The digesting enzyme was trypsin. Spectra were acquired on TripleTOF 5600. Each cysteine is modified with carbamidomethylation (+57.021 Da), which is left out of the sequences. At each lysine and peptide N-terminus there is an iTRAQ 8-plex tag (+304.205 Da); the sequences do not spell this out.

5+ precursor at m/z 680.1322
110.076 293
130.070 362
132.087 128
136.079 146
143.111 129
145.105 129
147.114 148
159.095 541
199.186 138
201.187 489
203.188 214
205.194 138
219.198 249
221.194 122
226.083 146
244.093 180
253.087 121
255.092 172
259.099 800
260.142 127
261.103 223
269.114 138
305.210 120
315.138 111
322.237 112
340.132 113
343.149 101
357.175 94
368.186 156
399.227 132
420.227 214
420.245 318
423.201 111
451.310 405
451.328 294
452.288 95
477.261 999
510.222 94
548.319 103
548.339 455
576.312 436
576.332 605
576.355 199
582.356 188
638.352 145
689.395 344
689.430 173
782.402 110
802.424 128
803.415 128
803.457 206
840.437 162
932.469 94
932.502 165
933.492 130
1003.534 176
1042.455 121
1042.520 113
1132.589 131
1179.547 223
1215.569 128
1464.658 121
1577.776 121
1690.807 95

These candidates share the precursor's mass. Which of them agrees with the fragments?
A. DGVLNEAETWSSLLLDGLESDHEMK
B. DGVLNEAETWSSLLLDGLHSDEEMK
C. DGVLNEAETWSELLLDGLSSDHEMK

B.

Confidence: almost certain
Peak identities: tag ion (305.210) | int(LNE) (357.175) | b1+ (420.245) | int(DGLH) (423.201) | y1+ (451.310) | b2+ (477.261) | a3+ (548.339) | b3+ (576.332) | y2+ (582.356) | b5+ (803.457) | y4+ (840.437) | b6+ (932.502) | b7+ (1003.534) | y6+ (1042.520) | b8+ (1132.589) | y7+ (1179.547) | y11+ (1577.776)